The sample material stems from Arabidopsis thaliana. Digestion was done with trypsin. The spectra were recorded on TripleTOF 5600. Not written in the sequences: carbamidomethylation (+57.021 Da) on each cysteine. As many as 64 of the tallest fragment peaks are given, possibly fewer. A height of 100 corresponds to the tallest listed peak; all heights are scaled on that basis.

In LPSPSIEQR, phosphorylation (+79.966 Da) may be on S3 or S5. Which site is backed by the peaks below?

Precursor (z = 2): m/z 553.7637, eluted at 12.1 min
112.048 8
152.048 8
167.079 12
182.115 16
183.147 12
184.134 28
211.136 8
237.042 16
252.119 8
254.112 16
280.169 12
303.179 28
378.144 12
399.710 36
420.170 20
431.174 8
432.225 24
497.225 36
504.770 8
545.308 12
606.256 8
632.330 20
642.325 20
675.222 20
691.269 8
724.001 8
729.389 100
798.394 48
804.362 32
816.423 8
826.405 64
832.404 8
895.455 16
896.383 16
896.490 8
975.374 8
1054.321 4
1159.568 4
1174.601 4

The fragment evidence, b3 at 378.144, y5 at 632.330 and y6 at 729.389, agrees with S3 but not with S5. S3 bears the modification, and the peptide is LPS(+79.97)PSIEQR.

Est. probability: 0.99
Annotation: y6 = 729.389 | y7-H3PO4++ = 399.710 | y8++ = 497.225 | b7 = 804.362 | y2 = 303.179 | y3 = 432.225 | y5 = 632.330 | y8-H3PO4 = 895.455 | y7 = 896.383 | a2 = 183.147 | b3-H3PO4 = 280.169 | b3 = 378.144 | y4 = 545.308 | p-H3PO4++ = 504.770 | internal PS(+79.97)PSIE = 691.269